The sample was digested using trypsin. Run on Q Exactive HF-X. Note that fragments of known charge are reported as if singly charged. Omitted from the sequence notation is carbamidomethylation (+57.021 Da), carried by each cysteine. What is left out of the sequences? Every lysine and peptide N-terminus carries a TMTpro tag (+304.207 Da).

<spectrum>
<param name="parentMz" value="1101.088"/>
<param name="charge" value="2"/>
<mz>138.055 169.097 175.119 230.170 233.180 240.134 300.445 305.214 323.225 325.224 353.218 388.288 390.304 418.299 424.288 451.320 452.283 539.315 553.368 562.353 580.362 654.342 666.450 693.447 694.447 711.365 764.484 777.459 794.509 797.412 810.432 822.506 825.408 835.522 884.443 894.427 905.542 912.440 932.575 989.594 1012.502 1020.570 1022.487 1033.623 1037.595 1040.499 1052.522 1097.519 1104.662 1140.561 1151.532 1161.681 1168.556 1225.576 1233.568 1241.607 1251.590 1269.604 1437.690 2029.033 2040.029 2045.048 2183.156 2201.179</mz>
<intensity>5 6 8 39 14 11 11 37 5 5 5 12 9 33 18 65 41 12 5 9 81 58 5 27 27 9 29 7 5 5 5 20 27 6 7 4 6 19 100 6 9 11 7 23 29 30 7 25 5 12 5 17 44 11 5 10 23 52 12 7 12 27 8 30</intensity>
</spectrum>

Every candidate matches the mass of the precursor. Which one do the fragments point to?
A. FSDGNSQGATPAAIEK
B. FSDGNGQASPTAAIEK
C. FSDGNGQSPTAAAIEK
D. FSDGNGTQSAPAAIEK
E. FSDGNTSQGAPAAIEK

Which one? A, FSDGNSQGATPAAIEK.

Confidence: very strong
Peaks accounted for: 932.58: y(6); 580.36: y(2); 451.32: y(1); 654.34: b(3); 1269.60: b(10); 1168.56: b(9); 452.28: b(1); 305.21: whole tag; 2201.18: parent; 1040.50: b(7); 764.48: y(4); 693.45: y(3); 825.41: b(5); 1097.52: b(8); 1251.59: b(10)-H2O; 1033.62: y(7); 912.44: b(6); 424.29: a(1); 1161.68: y(9); 539.32: b(2); 1437.69: b(12); 1140.56: a(9); 240.13: int. PAA; 1241.61: a(10); 1012.50: a(7); 711.37: b(4); 562.35: y(2)-H2O; 884.44: a(6); 1022.49: b(7)-H2O; 169.10: int. PA; 835.52: y(5); 353.22: int. PAAI; 797.41: a(5); 1151.53: b(9)-NH3; 1104.66: y(8); 894.43: b(6)-H2O